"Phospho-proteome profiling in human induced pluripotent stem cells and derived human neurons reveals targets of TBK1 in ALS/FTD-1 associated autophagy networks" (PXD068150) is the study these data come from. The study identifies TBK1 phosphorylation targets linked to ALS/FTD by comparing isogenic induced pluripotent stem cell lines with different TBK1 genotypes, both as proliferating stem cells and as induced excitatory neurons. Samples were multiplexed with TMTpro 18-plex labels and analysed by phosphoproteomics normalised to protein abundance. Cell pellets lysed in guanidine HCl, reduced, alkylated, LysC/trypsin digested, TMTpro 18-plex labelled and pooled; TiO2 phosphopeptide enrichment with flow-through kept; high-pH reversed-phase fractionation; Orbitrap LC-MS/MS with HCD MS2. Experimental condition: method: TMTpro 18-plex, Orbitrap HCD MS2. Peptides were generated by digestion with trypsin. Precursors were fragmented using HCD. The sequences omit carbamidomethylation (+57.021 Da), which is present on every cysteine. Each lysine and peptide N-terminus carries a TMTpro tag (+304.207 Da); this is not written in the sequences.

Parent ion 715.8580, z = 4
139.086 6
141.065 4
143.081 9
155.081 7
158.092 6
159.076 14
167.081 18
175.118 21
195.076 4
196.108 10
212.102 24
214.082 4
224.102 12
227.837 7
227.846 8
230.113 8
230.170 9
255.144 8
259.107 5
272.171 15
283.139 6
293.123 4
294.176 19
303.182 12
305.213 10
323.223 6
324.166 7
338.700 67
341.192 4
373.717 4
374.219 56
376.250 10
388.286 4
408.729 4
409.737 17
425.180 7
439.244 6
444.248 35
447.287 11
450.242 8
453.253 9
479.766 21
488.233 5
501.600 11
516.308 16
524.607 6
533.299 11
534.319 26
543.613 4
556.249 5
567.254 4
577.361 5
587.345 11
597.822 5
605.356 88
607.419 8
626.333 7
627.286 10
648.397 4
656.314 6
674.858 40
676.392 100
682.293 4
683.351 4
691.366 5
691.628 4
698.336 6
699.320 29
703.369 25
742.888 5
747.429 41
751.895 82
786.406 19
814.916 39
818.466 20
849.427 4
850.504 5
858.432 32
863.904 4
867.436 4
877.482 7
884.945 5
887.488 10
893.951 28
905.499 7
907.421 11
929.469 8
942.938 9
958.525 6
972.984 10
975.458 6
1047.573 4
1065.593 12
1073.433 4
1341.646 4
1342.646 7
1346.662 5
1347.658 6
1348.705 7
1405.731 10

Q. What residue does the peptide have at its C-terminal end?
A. Arginine (R)

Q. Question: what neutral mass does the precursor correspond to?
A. (m/z − 1.00728) × 4 = 2859.403 Da.

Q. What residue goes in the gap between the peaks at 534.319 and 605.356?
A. With a residue mass of 71.037, alanine (A) matches the gap of 71.037.

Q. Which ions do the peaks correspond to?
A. 175.12 y1 +R, 607.42 y2 +K, 850.50 y5 +GGE, 1065.59 y8 +GSA, 533.30 y8^2+, 597.82 y9^2+ +E, 626.33 y10^2+ +G, 1348.71 y11 +P, 674.86 y11^2+, 450.24 y11^3+, 1405.73 y12 +G, 703.37 y12^2+, 751.90 y13^2+ +P, 501.60 y13^3+, 863.90 y15^2+ +GS[Phospho], 907.42 y16^2+ +S, 942.94 y17^2+ +A, 376.25 b1 +A, 447.29 b2 +A, 534.32 b3 +S, 605.36 b4 +A, 676.39 b5 +A, 747.43 b6 +A, 818.47 b7 +A, 905.50 b8 +S, 1047.57 b10 +AA, 158.09 y1-NH3, 742.89 y13-H2O^2+, 786.41 y14-H3PO4^2+, 814.92 y15-H3PO4^2+, 858.43 y16-H3PO4^2+, 893.95 y17-H3PO4^2+, 929.47 y18-H3PO4^2+, 972.98 y19-H3PO4^2+, 516.31 b3-H2O, 587.35 b4-H2O, 887.49 b8-H2O, 958.53 b9-H2O, 577.36 a4, 648.40 a5, 691.37 precursor-H3PO4^4+, 141.07 internal-AS-H2O, 143.08 internal-AA, 155.08 internal-PG, 159.08 internal-AS, 212.10 internal-GPG, 230.11 internal-ASA, 305.21 whole tag

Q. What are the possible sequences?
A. AASAAAASAASGS[Phospho]PGPGEGSAGGEKR
Posterior probability: 0.99